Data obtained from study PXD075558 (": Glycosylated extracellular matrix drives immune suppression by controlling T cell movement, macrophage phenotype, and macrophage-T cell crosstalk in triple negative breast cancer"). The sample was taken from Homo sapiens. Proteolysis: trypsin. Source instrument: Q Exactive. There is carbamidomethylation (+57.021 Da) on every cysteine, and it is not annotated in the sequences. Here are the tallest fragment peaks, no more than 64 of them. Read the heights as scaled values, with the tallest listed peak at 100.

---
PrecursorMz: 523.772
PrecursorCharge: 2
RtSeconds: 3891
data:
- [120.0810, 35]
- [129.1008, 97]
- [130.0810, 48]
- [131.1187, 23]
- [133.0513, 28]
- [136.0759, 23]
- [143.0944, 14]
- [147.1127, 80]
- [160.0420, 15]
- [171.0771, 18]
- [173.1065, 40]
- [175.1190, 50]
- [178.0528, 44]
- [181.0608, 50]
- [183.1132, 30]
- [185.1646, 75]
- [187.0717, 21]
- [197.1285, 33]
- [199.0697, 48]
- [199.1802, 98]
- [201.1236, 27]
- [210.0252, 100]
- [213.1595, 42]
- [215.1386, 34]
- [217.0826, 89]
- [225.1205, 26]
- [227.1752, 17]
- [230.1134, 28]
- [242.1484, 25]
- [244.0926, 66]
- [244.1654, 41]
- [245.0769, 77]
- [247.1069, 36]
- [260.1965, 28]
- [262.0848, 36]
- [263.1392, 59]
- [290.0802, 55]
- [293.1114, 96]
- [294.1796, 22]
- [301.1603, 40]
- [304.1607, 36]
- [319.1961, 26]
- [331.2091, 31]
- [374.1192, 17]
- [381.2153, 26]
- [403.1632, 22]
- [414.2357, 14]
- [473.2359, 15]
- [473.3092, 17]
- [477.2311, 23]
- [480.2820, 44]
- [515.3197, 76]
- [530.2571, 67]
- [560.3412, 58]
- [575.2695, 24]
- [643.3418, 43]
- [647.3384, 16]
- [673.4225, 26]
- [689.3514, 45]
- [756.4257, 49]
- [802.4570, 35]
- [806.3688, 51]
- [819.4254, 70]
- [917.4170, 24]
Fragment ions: y1+ +K = 147.1127, y2+ +I = 260.1965, y5+ +AAA = 473.3092, y6+ +S = 560.3412, y7+ +I = 673.4225, b2+ +DE = 245.0769, b3+ +E = 374.1192, y1-H2O+ = 129.1008, a2+ = 217.0826
Leading candidate: DEEISAAAIK
Posterior probability: 99%
PTMs: none
Molecular formula: C44H75N11O18
Matched intensity: 18%
From protein: Rho-associated protein kinase 2 (ROCK2, O75116)
Position in protein: 1008-1017